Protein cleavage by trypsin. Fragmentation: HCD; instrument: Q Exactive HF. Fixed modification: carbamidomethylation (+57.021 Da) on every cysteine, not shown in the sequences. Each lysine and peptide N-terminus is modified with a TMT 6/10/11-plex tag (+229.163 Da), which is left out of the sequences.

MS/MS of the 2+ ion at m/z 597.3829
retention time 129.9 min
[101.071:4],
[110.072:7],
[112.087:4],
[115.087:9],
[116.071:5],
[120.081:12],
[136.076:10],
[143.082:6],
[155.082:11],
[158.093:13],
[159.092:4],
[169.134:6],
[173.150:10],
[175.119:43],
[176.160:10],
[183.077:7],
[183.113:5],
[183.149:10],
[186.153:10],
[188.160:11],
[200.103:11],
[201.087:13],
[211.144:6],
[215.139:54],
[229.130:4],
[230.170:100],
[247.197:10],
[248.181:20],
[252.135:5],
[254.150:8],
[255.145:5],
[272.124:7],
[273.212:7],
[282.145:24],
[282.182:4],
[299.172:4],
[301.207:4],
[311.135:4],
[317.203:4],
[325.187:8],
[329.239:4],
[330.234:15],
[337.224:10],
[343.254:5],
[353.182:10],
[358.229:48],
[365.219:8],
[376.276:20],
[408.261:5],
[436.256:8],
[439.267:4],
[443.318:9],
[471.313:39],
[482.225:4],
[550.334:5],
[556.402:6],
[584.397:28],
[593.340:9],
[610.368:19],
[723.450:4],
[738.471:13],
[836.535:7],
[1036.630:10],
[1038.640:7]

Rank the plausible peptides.
#1 QLLPGPLAR [very high, 99%]

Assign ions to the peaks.
cleaved tag = 230.170; b1 = 358.229; y1 = 175.119; b2 = 471.313; b3 = 584.397; y6 = 610.368; a1 = 330.234; b5 = 738.471; y1-17 = 158.093; a2 = 443.318; y6-17 = 593.340; PGPLA internal = 436.256; LPGP internal = 365.219; y8 = 836.535; a3 = 556.402; PGP internal = 252.135; immonium R-17 = 112.087; y2-17 = 229.130; PLA internal = 282.182; immonium Q = 101.071; y4-17 = 439.267; y7 = 723.450

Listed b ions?
b1, b2, b3 and b5.